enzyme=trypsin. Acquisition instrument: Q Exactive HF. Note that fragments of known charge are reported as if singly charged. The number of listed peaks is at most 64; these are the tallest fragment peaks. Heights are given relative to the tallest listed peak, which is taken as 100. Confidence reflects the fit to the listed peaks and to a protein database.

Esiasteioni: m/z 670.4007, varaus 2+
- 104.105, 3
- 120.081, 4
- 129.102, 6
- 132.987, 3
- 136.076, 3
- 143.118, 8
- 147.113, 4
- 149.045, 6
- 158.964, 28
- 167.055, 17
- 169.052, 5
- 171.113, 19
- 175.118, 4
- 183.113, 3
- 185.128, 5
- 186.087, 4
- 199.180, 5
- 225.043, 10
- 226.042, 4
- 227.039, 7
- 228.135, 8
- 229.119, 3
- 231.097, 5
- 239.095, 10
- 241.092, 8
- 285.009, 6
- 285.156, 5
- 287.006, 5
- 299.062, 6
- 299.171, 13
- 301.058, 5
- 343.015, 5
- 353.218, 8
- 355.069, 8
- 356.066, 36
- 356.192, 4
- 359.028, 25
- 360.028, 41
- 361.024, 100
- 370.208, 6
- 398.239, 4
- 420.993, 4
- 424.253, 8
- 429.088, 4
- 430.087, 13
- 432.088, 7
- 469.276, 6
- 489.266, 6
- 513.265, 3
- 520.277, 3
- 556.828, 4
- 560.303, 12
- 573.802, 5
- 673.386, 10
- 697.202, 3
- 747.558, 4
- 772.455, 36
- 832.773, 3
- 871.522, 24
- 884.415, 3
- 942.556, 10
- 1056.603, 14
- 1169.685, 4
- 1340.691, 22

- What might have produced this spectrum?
  VALNAVVLANDLK, 99%

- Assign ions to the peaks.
  y(1)-H2O 129.10, a(2) 143.12, y(1) 147.11, b(2) 171.11, NAV internal 285.16, ALN internal 299.17, ALNA internal 370.21, b(4) 398.24, b(5) 469.28, y(4) 489.27, y(5) 560.30, y(6) 673.39, y(7) 772.46, y(8) 871.52, y(9) 942.56, y(10) 1056.60, y(11) 1169.69